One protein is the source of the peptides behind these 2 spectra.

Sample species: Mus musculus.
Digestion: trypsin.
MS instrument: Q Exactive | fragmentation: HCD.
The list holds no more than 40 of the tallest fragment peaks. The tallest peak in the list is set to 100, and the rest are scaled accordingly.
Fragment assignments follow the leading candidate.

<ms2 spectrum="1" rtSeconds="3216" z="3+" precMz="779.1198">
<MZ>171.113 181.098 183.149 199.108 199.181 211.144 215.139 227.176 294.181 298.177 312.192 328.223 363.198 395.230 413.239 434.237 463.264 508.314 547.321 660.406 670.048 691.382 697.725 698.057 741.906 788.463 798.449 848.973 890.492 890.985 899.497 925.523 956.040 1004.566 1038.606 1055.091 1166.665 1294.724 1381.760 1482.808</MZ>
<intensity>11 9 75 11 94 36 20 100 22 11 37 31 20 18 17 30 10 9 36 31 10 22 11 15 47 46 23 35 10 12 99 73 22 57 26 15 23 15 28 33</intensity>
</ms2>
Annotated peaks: 363.198 y3 +STR | 434.237 y4 +A | 547.321 y5 +L | 660.406 y6 +I | 788.463 y7 +Q | 925.523 y8 +H | 463.264 y8++ | 1038.606 y9 +I | 1166.665 y10 +Q | 1294.724 y11 +Q | 1381.760 y12 +S | 691.382 y12++ | 1482.808 y13 +T | 741.906 y13++ | 798.449 y14++ +L | 848.973 y15++ +T | 899.497 y16++ +T | 956.040 y17++ +I | 1004.566 y18++ +P | 670.048 y18+++ | 1055.091 y19++ +T | 227.176 b2 +LL | 328.223 b3 +T | 890.492 y16-H2O++ | 890.985 y16-NH3++ | 199.181 a2 | 171.113 int TP-CO | 181.098 int TP-H2O | 183.149 int PI-CO | 199.108 int TP | 211.144 int PI | 215.139 int LT | 294.181 int LTP-H2O | 312.192 int LTP | 413.239 int TPIT
Top candidate: LLTPITTLTSQQIHQILASTR
Posterior probability: 0.99

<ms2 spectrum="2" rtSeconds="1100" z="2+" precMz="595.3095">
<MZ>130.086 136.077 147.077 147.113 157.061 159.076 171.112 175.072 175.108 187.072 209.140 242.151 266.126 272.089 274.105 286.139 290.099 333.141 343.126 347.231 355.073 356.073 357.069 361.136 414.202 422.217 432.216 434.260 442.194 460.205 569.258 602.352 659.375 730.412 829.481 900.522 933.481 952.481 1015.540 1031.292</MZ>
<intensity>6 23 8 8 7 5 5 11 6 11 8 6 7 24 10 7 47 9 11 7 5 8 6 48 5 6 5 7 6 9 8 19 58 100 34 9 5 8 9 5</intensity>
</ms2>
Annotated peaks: 147.113 y1 +K | 347.231 y3 +SL | 434.260 y4 +S | 602.352 y6 +PA | 659.375 y7 +G | 730.412 y8 +A | 829.481 y9 +V | 900.522 y10 +A | 1015.540 y11 +D | 175.072 b2 +SS | 290.099 b3 +D | 361.136 b4 +A | 460.205 b5 +V | 130.086 y1-NH3 | 157.061 b2-H2O | 272.089 b3-H2O | 343.126 b4-H2O | 442.194 b5-H2O | 147.077 a2 | 333.141 a4 | 159.076 int AS | 171.112 int AV | 187.072 int DA | 242.151 int AVA | 274.105 int SDA | 286.139 int DAV
Top candidate: SSDAVAGPASSLK
Posterior probability: 0.99

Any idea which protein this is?
Collagen alpha-3(VI) chain (Col6a3, E9PWQ3).